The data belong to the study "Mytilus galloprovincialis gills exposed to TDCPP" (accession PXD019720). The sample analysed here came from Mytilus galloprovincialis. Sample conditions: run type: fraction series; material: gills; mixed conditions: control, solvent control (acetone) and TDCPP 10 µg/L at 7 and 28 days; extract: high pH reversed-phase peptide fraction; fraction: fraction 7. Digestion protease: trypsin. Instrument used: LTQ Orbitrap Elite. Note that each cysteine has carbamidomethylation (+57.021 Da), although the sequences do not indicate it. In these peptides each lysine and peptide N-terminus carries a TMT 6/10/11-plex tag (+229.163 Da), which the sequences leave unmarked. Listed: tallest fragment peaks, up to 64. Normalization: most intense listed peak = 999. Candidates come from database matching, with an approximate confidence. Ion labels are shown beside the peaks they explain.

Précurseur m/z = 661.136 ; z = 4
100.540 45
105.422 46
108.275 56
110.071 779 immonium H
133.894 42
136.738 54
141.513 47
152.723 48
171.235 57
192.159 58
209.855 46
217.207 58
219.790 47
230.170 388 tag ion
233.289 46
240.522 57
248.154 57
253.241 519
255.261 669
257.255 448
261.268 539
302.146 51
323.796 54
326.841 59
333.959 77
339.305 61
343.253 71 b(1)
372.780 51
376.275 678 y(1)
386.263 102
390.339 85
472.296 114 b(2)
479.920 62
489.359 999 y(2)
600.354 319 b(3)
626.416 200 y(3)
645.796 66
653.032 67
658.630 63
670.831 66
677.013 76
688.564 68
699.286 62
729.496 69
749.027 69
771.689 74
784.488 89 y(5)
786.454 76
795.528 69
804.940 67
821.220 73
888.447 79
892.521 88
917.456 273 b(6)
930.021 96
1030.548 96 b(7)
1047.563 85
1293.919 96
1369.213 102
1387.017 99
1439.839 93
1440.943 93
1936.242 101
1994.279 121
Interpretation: LEQMEGLKEILDSAHIK
Confidence: near certain
Modified residues: only the fixed ones
Intensity explained: 42%
Bond coverage: 9 of 16
Species: Mytilus galloprovincialis
Residues the ladder does not order: M4-G6, K8-D12, S13-A14